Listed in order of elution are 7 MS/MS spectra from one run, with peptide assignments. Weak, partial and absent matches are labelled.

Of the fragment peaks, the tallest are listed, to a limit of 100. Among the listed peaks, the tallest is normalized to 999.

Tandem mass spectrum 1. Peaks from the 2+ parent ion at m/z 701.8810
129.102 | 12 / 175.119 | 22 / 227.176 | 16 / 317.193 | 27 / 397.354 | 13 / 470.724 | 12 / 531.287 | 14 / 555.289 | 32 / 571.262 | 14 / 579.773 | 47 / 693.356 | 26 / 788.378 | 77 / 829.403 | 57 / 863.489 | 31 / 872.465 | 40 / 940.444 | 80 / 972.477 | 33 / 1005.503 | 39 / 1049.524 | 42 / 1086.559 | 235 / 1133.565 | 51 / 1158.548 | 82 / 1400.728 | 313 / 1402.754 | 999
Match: LRQFQQAVDAAR, 90%
Ions assigned: 175.12 (y1), 317.19 (y3), 531.29 (y5), 693.36 (prec-NH3^2), 872.47 (b7), 1005.50 (y9), 1086.56 (b9), 1133.57 (y10), 1402.75 (prec)

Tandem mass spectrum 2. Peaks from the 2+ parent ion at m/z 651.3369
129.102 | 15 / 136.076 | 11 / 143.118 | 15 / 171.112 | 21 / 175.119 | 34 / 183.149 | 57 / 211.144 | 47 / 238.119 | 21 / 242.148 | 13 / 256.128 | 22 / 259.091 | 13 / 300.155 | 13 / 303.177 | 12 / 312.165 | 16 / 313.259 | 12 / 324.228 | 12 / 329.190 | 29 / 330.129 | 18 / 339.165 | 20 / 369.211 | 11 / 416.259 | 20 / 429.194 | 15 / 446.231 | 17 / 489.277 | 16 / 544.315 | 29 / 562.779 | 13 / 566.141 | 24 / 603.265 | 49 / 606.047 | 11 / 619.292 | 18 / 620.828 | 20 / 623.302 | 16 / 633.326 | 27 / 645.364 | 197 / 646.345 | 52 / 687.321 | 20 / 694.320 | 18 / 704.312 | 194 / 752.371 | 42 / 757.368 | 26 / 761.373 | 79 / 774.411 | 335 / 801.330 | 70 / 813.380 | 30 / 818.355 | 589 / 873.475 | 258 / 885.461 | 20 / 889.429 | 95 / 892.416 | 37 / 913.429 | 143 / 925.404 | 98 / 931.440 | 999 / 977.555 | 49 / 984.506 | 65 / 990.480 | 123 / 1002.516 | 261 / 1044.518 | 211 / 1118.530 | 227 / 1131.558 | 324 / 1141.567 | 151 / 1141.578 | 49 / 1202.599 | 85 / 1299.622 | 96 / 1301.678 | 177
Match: VAEEVETQLQR, 99%
Ions assigned: 143.12 (a2), 171.11 (b2), 175.12 (y1), 300.16 (b3), 303.18 (y2), 330.13 (int. AEE), 416.26 (y3), 429.19 (b4), 544.32 (y4), 645.36 (y5), 774.41 (y6), 873.48 (y7), 984.51 (y8-H2O), 1002.52 (y8), 1131.56 (y9), 1202.60 (y10)
Further peaks fit a co-eluting peptide: ALGATQDSLAAER/2 at m/z 651.83, with 242.15 (b3), 446.23 (y4), 646.35 (y6), 761.37 (y7), 889.43 (y8), 990.48 (y9)

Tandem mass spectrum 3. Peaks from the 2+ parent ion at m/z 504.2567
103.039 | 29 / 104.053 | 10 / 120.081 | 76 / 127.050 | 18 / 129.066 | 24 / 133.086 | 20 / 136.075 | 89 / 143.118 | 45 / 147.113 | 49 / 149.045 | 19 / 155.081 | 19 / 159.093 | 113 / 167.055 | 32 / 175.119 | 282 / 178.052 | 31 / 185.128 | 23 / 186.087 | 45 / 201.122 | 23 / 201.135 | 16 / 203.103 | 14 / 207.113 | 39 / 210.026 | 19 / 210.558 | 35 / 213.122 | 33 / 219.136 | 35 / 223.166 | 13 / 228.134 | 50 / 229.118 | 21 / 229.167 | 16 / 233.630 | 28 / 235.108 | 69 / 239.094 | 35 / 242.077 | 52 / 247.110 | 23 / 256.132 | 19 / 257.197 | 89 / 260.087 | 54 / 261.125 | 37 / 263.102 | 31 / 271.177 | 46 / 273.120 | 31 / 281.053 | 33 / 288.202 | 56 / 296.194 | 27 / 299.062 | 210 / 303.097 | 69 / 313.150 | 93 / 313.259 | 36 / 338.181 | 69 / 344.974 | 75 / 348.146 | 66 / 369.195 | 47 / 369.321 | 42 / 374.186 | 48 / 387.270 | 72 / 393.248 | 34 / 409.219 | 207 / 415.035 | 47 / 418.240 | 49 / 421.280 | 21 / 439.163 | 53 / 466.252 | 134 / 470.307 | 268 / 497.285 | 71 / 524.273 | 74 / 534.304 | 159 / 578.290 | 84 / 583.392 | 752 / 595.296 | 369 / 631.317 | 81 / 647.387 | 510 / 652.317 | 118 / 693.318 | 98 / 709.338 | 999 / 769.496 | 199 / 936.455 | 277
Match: AGGLNWAYR, 99%
Ions assigned: 129.07 (b2), 136.08 (imm(Y)), 159.09 (imm(W)), 175.12 (y1), 186.09 (b3), 228.13 (int. GGL), 338.18 (y2), 409.22 (y3), 595.30 (y4), 652.32 (b7-H2O), 709.34 (y5)

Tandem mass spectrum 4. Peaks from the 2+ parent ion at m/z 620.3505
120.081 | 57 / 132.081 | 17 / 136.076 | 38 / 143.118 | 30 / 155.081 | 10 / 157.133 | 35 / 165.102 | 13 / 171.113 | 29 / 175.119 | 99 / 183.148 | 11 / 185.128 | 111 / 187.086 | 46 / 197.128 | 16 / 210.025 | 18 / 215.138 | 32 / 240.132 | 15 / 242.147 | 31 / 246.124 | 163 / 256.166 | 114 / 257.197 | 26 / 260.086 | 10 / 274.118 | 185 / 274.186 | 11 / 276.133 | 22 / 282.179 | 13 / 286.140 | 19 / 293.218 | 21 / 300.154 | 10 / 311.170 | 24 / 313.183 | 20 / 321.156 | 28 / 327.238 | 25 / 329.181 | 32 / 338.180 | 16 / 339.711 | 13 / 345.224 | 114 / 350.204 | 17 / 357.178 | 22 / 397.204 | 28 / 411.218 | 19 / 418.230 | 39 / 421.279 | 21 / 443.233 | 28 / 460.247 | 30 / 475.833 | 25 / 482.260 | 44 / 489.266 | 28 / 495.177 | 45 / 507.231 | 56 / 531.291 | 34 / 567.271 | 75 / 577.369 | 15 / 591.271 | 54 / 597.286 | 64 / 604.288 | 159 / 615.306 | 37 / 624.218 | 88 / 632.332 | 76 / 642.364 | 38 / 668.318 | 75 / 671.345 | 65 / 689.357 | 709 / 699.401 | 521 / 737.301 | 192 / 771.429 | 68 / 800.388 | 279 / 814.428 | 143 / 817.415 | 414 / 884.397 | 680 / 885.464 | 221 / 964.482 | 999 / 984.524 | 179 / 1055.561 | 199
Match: LAAVADPLAEAAK, 99%
Ions assigned: 157.13 (a2), 185.13 (b2), 242.15 (int. AAV), 256.17 (b3), 282.18 (int. PLA), 286.14 (int. VAD), 350.20 (y7^2), 357.18 (int. AVAD), 397.20 (int. ADPL), 418.23 (y4), 443.23 (y9^2), 482.26 (int. PLAEA), 489.27 (y5), 699.40 (y7), 814.43 (y8), 885.46 (y9), 984.52 (y10), 1055.56 (y11)
Further peaks fit a co-eluting peptide: SWFQGTADAVR/2 at m/z 619.30, with 175.12 (y1), 274.12 (b2), 274.19 (y2), 345.22 (y3), 460.25 (y4), 632.33 (y6), 689.36 (y7), 817.42 (y8), 964.48 (y9)

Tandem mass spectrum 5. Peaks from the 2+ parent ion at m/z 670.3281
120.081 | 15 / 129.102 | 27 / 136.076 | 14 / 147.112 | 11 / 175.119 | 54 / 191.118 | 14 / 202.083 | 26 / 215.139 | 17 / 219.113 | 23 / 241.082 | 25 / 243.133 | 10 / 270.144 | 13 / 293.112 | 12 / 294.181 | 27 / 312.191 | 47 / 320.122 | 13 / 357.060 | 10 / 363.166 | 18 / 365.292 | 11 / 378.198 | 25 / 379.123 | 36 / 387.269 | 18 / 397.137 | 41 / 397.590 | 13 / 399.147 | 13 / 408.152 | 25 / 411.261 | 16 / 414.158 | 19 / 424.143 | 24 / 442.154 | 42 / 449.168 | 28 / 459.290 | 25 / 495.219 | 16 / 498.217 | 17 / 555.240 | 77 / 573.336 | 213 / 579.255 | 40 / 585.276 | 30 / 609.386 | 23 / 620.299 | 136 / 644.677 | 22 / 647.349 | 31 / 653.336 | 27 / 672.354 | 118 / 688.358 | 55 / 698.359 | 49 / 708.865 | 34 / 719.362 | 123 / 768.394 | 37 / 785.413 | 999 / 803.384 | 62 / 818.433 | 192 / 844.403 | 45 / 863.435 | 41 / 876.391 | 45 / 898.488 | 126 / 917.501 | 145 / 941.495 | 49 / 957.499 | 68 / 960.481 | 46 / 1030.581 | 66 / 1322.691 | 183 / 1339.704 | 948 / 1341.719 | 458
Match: [Gln->pyro-Glu]-QESNLPDGEVLR, 99%
Ions assigned: 175.12 (y1), 241.08 (b2), 387.27 (y3), 399.15 (int. PDGE), 414.16 (a4), 424.14 (b4-H2O), 442.15 (b4), 498.22 (int. PDGEV), 555.24 (b5), 573.34 (y5), 688.36 (y6), 768.39 (y7-NH3), 785.41 (y7), 898.49 (y8)

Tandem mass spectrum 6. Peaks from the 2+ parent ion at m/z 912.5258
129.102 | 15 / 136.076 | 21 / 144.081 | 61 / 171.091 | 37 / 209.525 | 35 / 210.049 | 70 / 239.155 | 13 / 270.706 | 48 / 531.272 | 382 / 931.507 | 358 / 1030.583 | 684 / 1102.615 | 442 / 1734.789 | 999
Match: LLTPQQIVTSVIPC[Carbamidomethyl]VR, 60% / something unlisted, 40%
Ions assigned: 531.27 (y4), 931.51 (y8), 1030.58 (y9)

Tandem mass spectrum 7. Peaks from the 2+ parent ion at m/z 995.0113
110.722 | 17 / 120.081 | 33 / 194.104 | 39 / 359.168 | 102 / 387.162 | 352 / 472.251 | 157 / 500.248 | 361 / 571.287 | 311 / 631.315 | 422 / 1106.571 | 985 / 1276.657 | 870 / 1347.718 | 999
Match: [Gln->pyro-Glu]-QAGFLAAAGLYALQNNVER, 90%
Ions assigned: 120.08 (imm(F)), 359.17 (a4), 387.16 (b4), 500.25 (b5), 571.29 (b6), 631.32 (y5), 1106.57 (y9), 1276.66 (y11), 1347.72 (y12)

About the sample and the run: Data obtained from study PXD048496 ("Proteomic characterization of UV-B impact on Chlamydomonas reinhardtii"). Organism(s): Chlamydomonas reinhardtii. The study examines how UV-B exposure changes the proteome of the green alga Chlamydomonas reinhardtii, with attention to photoprotection and light-harvesting complex proteins. Cells were exposed to UV-B or kept under a UV-B-blocking filter, both under dim white light, for 16 h, in three biological replicates each. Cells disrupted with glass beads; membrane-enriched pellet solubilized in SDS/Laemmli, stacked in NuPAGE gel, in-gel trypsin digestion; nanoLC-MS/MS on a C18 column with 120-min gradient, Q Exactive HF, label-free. The protease here was trypsin. Which instrument? Q Exactive HF.